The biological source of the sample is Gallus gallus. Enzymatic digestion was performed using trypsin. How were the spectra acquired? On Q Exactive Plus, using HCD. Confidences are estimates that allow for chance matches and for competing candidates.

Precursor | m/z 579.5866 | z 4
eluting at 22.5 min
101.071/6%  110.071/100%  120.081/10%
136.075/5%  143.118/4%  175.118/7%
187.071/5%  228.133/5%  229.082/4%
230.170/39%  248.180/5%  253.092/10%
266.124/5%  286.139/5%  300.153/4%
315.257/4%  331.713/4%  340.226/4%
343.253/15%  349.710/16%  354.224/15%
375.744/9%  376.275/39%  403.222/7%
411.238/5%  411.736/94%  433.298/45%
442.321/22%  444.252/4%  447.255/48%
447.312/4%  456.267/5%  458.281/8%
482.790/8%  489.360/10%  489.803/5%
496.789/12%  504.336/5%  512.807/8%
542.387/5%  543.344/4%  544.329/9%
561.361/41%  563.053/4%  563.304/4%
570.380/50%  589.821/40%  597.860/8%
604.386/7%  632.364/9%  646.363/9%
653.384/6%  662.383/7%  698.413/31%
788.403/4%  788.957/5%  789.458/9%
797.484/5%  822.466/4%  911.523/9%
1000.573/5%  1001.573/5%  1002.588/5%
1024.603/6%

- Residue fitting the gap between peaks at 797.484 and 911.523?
  Observed 114.039, residue mass 114.043, matched to asparagine (N).

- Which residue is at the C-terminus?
  Lysine (K)

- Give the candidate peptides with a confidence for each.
  [TMT6plex]-LVQHDAVEGILNVHQGK[TMT6plex]
Confidence: 99%

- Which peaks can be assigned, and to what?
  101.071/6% [immonium Q]  110.071/100% [immonium H]  120.081/10% [n/a]
136.075/5% [n/a]  143.118/4% [n/a]  175.118/7% [n/a]
187.071/5% [internal-DA]  228.133/5% [internal-VQ]  229.082/4% [n/a]
230.170/39% [tag ion]  248.180/5% [n/a]  253.092/10% [internal-HD]
266.124/5% [internal-QH]  286.139/5% [internal-DAV]  300.153/4% [internal-AVE]
315.257/4% [a1+]  331.713/4% [n/a]  340.226/4% [n/a]
343.253/15% [b1+]  349.710/16% [y4++]  354.224/15% [b4++]
375.744/9% [n/a]  376.275/39% [y1+]  403.222/7% [b5-NH3++]
411.238/5% [n/a]  411.736/94% [b5++]  433.298/45% [y2+]
442.321/22% [b2+]  444.252/4% [n/a]  447.255/48% [b6++]
447.312/4% [n/a]  456.267/5% [y6++]  458.281/8% [n/a]
482.790/8% [n/a]  489.360/10% [n/a]  489.803/5% [n/a]
496.789/12% [b7++]  504.336/5% [n/a]  512.807/8% [y7++]
542.387/5% [a3+]  543.344/4% [y3-H2O+]  544.329/9% [y3-NH3+]
561.361/41% [n/a]  563.053/4% [n/a]  563.304/4% [n/a]
570.380/50% [b3+]  589.821/40% [b9++]  597.860/8% [y9++]
604.386/7% [n/a]  632.364/9% [n/a]  646.363/9% [b10++]
653.384/6% [n/a]  662.383/7% [y10++]  698.413/31% [y4+]
788.403/4% [n/a]  788.957/5% [n/a]  789.458/9% [n/a]
797.484/5% [y5+]  822.466/4% [b5+]  911.523/9% [y6+]
1000.573/5% [n/a]  1001.573/5% [n/a]  1002.588/5% [n/a]
1024.603/6% [y7+]

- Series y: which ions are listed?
  y1, y2, y4, y5, y6, y7, y9 and y10.

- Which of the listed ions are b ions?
  b1, b2, b3, b4, b5, b6, b7, b9 and b10.